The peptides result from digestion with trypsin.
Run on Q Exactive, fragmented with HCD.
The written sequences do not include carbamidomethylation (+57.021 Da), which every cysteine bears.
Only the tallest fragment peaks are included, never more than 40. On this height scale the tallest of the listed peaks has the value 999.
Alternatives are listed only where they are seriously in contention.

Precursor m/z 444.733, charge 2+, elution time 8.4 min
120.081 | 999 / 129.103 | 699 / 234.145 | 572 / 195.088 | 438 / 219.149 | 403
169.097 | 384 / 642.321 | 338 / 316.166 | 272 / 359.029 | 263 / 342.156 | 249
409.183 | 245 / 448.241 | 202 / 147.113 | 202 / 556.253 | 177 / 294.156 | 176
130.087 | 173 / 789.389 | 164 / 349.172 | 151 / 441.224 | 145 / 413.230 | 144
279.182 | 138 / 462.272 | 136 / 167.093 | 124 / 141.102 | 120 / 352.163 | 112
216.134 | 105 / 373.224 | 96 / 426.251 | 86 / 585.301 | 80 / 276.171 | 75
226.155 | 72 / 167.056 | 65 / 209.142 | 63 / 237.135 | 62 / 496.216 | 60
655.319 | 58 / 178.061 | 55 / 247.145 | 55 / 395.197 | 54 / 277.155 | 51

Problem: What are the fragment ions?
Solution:
- y1 +K, 147.113
- y2 +S, 234.145
- y3 +D, 349.172
- y4 +V, 448.241
- y5 +H, 585.301
- y6 +G, 642.321
- y7 +F, 789.389
- y7++, 395.197
- b2 +VF, 247.145
- b4 +GH, 441.224
- b6 +VD, 655.319
- y1-H2O, 129.103
- y1-NH3, 130.087
- y2-H2O, 216.134
- a2, 219.149
- a3, 276.171
- a4, 413.230
- GH-CO internal, 167.093
- GH internal, 195.088
- HV-CO internal, 209.142
- HV internal, 237.135
- GHV internal, 294.156
- FGH internal, 342.156
- HVD internal, 352.163
- GHVD internal, 409.183
- Imm-F, 120.081

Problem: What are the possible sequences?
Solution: VFGHVDSK
Probability correct: 0.99
Other candidates: none

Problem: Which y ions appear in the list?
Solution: y1, y2, y3, y4, y5, y6 and y7.

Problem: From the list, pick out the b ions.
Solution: b2, b4 and b6.

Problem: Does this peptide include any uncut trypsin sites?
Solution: No missed sites.

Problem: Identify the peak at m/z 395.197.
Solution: Ion: y7++. m/z: 395.197. Corresponds to the last 7 residues (FGHVDSK), charge 2+.